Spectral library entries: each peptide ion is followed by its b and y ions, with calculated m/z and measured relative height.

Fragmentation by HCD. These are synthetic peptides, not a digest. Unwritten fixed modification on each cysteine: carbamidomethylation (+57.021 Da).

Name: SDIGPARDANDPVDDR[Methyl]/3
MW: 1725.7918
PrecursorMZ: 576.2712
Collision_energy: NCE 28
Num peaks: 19
189.1346 5 y1
203.0663 10 b2
304.1616 14 y2
308.1585 18 y5^2
316.1503 4 b3
365.6719 2 y6^2
373.1718 4 b4
419.1885 7 y3
518.2569 5 y4
615.3097 39 y5
629.2946 2 y11^2
677.8209 46 y12^2
706.3317 100 y13^2
730.3366 3 y6
762.8737 26 y14^2
820.3871 2 y15^2
844.3795 2 y7
883.4268 2 b9
1112.4967 8 b11

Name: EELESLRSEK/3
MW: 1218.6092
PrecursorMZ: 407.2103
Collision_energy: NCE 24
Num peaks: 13
147.1128 6 y1
259.0925 3 b2
260.1479 2 y4^2
316.6899 6 y5^2
360.2060 79 y6^2
363.1874 2 y3
424.7273 92 y7^2
481.2693 100 y8^2
519.2885 2 y4
545.7906 6 y9^2
632.3726 2 y5
719.4046 10 y6
848.4472 3 y7

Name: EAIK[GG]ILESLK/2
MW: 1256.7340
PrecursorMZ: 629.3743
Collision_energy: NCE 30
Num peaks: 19
147.1128 29 y1
201.0870 37 b2
260.1969 11 y2
314.1711 6 b3
347.2289 42 y3
472.7924 45 y7^2
476.2715 47 y4
529.3344 91 y8^2
556.3090 7 b4
564.8530 11 y9^2
589.3555 77 y5
669.3930 6 b5
702.4396 100 y6
782.4771 3 b6
911.5197 4 b7
944.5775 65 y7
998.5517 2 b8
1057.6616 16 y8
1111.6357 1 b9

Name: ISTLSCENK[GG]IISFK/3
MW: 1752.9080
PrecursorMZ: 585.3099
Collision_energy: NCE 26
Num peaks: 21
147.1128 4 y1
201.1234 19 b2
294.1812 3 y2
302.1711 2 b3
381.2133 18 y3
482.2847 2 y7^2
494.2973 11 y4
574.2742 1 b9^2
607.3813 8 y5
626.8214 9 y9^2
670.3373 40 y10^2
726.8794 26 y11^2
777.4033 73 y12^2
820.9193 100 y13^2
849.5193 2 y6
963.5622 4 y7
1092.6047 4 y8
1147.5413 2 b9
1252.6354 4 y9
1260.6252 4 b10
1339.6675 6 y10